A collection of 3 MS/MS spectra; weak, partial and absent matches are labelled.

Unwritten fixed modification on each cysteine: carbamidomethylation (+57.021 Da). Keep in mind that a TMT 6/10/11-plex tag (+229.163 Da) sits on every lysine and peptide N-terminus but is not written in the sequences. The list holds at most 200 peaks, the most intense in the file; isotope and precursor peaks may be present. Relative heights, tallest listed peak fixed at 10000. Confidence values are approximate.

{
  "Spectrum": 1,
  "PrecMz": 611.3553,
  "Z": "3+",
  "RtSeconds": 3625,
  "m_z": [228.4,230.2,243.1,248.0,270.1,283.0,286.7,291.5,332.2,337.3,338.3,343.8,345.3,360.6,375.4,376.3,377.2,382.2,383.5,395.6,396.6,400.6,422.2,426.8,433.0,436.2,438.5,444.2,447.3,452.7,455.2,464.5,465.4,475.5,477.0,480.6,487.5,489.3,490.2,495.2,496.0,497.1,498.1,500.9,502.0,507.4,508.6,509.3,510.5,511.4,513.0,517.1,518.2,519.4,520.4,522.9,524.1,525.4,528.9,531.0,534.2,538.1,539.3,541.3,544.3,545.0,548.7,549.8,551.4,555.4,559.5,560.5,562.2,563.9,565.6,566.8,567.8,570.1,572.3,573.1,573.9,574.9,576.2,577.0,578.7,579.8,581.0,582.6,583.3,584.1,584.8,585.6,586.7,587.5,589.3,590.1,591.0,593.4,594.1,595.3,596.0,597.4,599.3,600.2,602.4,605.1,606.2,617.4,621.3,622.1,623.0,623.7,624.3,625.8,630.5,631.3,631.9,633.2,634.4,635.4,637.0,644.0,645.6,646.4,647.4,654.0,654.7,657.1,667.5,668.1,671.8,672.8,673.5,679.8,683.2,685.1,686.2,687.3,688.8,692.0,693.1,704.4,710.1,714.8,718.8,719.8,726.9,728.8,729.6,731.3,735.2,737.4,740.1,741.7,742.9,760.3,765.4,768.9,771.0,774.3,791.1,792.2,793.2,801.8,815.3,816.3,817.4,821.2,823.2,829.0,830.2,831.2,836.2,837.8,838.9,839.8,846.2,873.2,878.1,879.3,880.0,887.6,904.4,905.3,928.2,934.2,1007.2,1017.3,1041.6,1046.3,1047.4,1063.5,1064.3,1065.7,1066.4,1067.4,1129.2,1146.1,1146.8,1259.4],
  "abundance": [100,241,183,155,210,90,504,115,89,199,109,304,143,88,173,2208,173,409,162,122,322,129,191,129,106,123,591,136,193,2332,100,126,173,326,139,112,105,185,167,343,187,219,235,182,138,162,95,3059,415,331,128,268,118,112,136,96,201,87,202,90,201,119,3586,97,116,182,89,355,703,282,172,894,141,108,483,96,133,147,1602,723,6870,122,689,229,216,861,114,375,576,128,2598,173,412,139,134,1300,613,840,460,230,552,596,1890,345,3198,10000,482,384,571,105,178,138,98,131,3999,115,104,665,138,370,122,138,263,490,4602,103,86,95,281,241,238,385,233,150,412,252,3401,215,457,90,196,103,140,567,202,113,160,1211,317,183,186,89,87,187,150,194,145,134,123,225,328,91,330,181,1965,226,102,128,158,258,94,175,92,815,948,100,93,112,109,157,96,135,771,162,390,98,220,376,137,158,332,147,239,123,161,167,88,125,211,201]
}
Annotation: 376.3 = y1; 377.2 = y1+i; 452.7 = b6²⁺; 509.3 = b7²⁺; 539.3 = y2; 573.9 = b8²⁺; 605.1 = precursor-H2O³⁺; 635.4 = a3; 647.4 = b9²⁺; 686.2 = y3; 687.3 = y3+i; 728.8 = b10²⁺; 815.3 = y4; 816.3 = y4+i; 904.4 = b6; 905.3 = b6+i
First choice: RYNGALLEFYK, 75%
Precursor neutral mass: 1831.044 Da

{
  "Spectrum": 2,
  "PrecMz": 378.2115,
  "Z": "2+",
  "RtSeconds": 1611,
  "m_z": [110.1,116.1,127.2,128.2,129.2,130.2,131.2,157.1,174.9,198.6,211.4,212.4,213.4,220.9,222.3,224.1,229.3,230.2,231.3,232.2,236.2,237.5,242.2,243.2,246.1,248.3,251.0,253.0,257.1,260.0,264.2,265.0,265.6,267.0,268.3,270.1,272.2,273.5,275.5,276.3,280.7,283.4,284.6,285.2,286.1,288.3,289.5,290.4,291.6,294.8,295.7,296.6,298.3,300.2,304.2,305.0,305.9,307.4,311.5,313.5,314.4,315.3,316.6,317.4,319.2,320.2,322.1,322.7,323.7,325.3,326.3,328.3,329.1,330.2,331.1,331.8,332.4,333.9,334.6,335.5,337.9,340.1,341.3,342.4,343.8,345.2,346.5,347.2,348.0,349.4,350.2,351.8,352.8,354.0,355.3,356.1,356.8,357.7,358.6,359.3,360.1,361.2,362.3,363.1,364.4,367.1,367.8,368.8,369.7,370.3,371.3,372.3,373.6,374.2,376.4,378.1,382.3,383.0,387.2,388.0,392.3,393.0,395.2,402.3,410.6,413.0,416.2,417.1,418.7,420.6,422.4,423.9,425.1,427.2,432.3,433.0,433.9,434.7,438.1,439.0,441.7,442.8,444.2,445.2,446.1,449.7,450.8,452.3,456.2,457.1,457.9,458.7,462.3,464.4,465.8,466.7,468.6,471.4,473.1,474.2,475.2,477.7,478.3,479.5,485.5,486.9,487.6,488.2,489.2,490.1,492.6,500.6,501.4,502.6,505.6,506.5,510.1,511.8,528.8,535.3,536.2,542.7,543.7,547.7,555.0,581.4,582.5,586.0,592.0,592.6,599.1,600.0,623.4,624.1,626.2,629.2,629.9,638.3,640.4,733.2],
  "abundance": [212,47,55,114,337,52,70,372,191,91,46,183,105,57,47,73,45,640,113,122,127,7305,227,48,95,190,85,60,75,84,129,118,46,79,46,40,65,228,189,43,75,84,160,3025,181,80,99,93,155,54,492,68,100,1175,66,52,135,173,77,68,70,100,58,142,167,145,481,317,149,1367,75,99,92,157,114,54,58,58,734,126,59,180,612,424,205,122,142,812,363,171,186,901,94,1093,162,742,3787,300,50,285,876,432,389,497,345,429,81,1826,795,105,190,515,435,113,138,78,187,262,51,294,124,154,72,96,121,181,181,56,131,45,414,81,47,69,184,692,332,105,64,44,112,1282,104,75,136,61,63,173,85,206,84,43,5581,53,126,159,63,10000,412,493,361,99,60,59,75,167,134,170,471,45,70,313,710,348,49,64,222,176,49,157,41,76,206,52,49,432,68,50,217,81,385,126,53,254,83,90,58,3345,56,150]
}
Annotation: no assignments
First choice: no peptide assigned
Precursor neutral mass: 754.408 Da

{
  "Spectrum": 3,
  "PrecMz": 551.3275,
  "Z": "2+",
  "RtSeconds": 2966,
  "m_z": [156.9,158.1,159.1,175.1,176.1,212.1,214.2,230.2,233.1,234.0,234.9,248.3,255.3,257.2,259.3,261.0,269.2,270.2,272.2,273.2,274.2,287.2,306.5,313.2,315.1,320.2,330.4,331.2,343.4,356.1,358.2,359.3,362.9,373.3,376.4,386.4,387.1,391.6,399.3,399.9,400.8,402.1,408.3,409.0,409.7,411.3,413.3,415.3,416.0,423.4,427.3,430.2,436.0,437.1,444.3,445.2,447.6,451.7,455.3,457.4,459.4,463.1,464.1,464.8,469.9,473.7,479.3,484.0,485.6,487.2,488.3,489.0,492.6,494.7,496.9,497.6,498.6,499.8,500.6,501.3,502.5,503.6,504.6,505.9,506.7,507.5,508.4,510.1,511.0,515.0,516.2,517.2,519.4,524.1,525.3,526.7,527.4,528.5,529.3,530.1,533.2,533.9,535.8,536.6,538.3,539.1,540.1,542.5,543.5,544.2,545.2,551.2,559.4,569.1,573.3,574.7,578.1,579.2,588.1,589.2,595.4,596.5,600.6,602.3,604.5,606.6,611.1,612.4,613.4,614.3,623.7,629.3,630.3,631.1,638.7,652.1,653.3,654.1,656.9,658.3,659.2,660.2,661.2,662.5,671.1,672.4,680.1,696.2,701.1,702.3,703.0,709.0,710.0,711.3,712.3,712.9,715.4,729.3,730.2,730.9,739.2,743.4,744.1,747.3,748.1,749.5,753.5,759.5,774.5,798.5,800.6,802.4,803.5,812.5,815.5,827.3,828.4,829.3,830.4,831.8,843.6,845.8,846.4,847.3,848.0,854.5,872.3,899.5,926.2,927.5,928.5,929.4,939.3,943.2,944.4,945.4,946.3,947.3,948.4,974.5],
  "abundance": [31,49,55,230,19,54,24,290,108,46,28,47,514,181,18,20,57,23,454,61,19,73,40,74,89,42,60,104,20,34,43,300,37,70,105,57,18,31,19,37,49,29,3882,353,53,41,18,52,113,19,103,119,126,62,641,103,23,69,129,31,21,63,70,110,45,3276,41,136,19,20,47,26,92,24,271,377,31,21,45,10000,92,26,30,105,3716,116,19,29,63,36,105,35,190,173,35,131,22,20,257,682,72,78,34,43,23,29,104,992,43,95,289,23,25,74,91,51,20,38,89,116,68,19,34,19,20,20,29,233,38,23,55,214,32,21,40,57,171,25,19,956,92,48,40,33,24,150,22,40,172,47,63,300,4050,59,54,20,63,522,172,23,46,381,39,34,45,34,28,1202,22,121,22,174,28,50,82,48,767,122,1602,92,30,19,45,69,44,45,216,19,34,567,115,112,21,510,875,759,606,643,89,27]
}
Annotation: 175.1 = y1; 359.3 = b1; 444.3 = y4; 445.2 = y4+i; 501.3 = a3; 529.3 = b3; 542.5 = precursor-H2O²⁺; 658.3 = b4; 659.2 = b4+i; 729.3 = b5; 730.2 = b5+i; 743.4 = y7; 828.4 = b6; 829.3 = b6+i; 927.5 = b7; 928.5 = b7+i
First choice: EAVEAVVR, 85%
Theoretical neutral mass: 1100.6393 Da
Precursor neutral mass: 1100.640 Da
Order taken from the database: A2-V3

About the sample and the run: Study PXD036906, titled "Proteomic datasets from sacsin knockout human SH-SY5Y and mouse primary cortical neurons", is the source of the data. Sample organism: Mus musculus. The proteins underwent trypsin digestion. These are CID spectra. The fragment scans are low resolution (about ±0.5 m/z).